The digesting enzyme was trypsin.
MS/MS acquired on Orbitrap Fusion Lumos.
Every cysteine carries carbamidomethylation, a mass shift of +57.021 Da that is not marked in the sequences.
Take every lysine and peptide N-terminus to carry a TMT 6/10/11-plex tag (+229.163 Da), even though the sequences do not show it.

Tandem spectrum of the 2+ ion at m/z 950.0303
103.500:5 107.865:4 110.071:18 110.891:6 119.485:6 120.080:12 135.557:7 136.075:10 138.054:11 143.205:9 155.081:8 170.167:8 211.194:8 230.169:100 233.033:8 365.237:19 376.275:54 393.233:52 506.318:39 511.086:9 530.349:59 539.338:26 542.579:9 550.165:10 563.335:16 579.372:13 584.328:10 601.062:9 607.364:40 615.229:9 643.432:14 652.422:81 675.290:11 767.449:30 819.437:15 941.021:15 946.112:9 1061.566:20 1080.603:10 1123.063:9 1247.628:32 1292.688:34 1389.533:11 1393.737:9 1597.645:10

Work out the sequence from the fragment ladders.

For precursor m/z 950.0303 and charge 2+: neutral mass 1898.046 Da.

y series, read from the C-terminus, starting from water plus a proton (19.018):
y1 376.275: +357.257 = K(+229.16)
y2 539.338: +163.063 = Y
y3 652.422: +113.084 = L/I
y4 767.449: +115.027 = a gap consistent with D
y 1080.603: +313.154 = an unassigned stretch
y 1292.688: +212.085 = perhaps D + P (order unknown)
y 1393.737: +101.049 = T
What remains between the final y ion and the whole peptide (MH+)? 505.32 = perhaps L/I + Y, after taking off the terminal +229.16 (order unknown)

b ladder, starting at 1.007 for a proton, read from the N-terminus:
b1 393.233: +392.226 = Y with the terminal +229.16
b2 506.318: +113.085 = L/I
b3 607.364: +101.046 = T
b5 819.437: +212.073 = perhaps D + P (order unknown)
b7 1061.566: +242.129 = perhaps E + L/I (order unknown)
b 1247.628: +186.062 = perhaps W, or A + D, or E + G (order unknown)
Whole peptide (MH+, less water) minus the last b ion: 633.41 = an unassigned stretch

Joining the ladders at b 1061.566 and y 767.449: 71.05 = A

Sequence with mass gaps: YLT[212.073 Da][242.129 Da]A[115.027 Da]LYK. L = Leu or Ile.

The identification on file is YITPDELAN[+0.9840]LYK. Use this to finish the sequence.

PD weighs 212.080, for the gap of 212.073.
EL weighs 242.127, for the gap of 242.129.
N[+0.9840] weighs 115.027, for the gap of 115.027.
Peptide mass: 1898.044 Da (calculated).

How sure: 99%
Peak labels: 230.169 tag ion; 652.422 y3; 376.275 y1; 393.233 b1; 607.364 b3; 506.318 b2; 1292.688 y9; 1247.628 b9; 767.449 y4; 539.338 y2; 1061.566 b7; 365.237 a1; 819.437 b5; 941.021 p-H2O^2; 579.372 a3; 1080.603 y7; 136.075 imm(Y); 1393.737 y10